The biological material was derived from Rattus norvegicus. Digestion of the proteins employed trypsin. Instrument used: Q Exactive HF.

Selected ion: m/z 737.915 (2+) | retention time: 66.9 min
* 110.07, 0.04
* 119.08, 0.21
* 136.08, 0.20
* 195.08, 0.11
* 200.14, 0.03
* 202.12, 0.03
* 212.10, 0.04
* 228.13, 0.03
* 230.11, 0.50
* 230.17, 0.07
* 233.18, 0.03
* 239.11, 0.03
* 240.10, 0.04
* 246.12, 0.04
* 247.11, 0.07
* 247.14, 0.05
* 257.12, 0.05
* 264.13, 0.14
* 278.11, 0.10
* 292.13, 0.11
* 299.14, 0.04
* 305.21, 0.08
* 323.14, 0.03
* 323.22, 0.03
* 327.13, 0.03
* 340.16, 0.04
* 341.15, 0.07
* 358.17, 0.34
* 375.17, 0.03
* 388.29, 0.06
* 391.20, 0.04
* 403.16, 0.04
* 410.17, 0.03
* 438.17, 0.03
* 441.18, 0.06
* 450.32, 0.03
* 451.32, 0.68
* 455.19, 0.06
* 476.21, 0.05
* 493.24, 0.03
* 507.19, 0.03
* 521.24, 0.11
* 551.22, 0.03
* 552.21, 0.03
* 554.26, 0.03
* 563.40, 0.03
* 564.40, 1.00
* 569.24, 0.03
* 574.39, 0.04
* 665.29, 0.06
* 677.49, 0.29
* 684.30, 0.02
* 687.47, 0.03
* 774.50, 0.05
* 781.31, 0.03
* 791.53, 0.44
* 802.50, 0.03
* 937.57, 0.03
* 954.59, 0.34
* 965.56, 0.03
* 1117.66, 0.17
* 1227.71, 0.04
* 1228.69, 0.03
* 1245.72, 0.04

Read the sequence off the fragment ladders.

A precursor at m/z 737.915 with charge 2+ means a neutral mass of 1473.815 Da.

Reading the y ions from the C-terminus, with water plus a proton (19.018) as the start:
y1 451.32: +432.30 = K(+304.21)
y2 564.40: +113.08 = L/I
y3 677.49: +113.09 = L/I
y4 791.53: +114.04 = N
y5 954.59: +163.06 = Y
y6 1117.66: +163.07 = Y
y7 1245.72: +128.06 = Q
Step from the last y ion to MH+: 229.10 = a gap that fits Q + T (order open)

With a proton (1.007) as the starting point, the b ladder from the N-terminus reads:
b2 230.11: +229.10 = a gap that fits Q + T (order open)
b3 358.17: +128.06 = Q
b4 521.24: +163.07 = Y
b5 684.30: +163.06 = Y

Together the steps give <gap 229.10>QYYNLLK[TMTpro], with each open stretch written as its mass. L = Leu or Ile.

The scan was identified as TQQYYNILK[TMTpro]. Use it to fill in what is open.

229.10 = TQ (calculated 229.106)
Whole peptide: calculated 1473.815 Da, measured 1473.815.

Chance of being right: 99%
Explained peaks: [(136.08, "immonium Y"), (200.14, "int NI-CO"), (202.12, "a2"), (212.10, "b2-H2O"), (228.13, "int NI"), (230.11, "b2"), (257.12, "int QQ"), (264.13, "int QY-CO"), (278.11, "int YN"), (292.13, "int QY"), (299.14, "int YY-CO"), (305.21, "cleaved tag"), (327.13, "int YY"), (340.16, "b3-H2O"), (341.15, "b3-NH3"), (358.17, "b3"), (391.20, "int YNI"), (441.18, "int YYN"), (451.32, "y1"), (455.19, "int QYY"), (493.24, "a4"), (521.24, "b4"), (554.26, "int YYNI"), (564.40, "y2"), (569.24, "int QYYN"), (677.49, "y3"), (684.30, "b5"), (774.50, "y4-NH3"), (781.31, "b6-NH3"), (791.53, "y4"), (937.57, "y5-NH3"), (954.59, "y5"), (1117.66, "y6"), (1228.69, "y7-NH3"), (1245.72, "y7")]